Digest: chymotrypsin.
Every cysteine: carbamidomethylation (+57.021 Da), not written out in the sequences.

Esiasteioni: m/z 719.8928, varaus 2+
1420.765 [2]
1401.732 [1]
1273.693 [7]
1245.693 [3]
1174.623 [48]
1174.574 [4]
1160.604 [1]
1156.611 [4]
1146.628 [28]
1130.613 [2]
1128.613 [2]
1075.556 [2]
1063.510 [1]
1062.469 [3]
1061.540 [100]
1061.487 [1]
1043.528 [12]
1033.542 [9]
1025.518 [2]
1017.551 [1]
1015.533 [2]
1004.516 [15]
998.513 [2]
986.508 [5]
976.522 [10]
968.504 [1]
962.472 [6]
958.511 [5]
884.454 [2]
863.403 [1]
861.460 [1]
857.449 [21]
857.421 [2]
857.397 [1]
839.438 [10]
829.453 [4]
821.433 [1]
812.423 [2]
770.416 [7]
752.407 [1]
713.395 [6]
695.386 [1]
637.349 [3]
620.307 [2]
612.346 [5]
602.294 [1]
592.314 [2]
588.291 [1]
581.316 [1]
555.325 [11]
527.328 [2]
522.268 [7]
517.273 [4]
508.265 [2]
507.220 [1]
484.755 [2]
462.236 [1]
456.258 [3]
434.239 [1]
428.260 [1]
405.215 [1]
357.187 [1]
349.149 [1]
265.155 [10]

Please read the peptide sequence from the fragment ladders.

Precursor record: m/z 719.8928 | charge 2+ | neutral mass 1437.771 Da.

b series, N-terminal residue first, counted from a proton (1.007):
b 357.187: +356.180 = a stretch that the mass alone does not identify
b 456.258: +99.071 = V
b 555.325: +99.067 = V
b 612.346: +57.021 = G
b 713.395: +101.049 = T
b 770.416: +57.021 = G
b 857.449: +87.033 = S
b 1004.516: +147.067 = F
b 1061.540: +57.024 = G
b 1174.623: +113.083 = L/I
b 1273.693: +99.070 = V
Remaining mass between the last b ion and MH+ - H2O: 147.07 = F

Sequence with mass gaps: [356.180]VVGTGSFGLVF. Leu and Ile weigh the same, so both are written L.

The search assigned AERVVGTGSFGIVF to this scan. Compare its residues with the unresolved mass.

The gap of 356.180 is AER, calculated 356.181.
Whole peptide: calculated 1437.762 Da, measured 1437.771.

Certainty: 0.98
Fragment matches: 265.16 is y2+, 349.15 is internal GSFG, 357.19 is b3+, 405.22 is internal SFGI, 428.26 is a4+, 456.26 is b4+, 522.27 is b11-H2O++, 527.33 is a5+, 555.33 is b5+, 612.35 is b6+, 637.35 is b13++, 695.39 is b7-H2O+, 713.40 is b7+, 752.41 is b8-H2O+, 770.42 is b8+, 829.45 is a9+, 839.44 is b9-H2O+, 857.45 is b9+, 884.45 is y9+, 976.52 is a10+, 986.51 is b10-H2O+, 1004.52 is b10+, 1033.54 is a11+, 1043.53 is b11-H2O+, 1061.54 is b11+, 1146.63 is a12+, 1156.61 is b12-H2O+, 1174.62 is b12+, 1245.69 is a13+, 1273.69 is b13+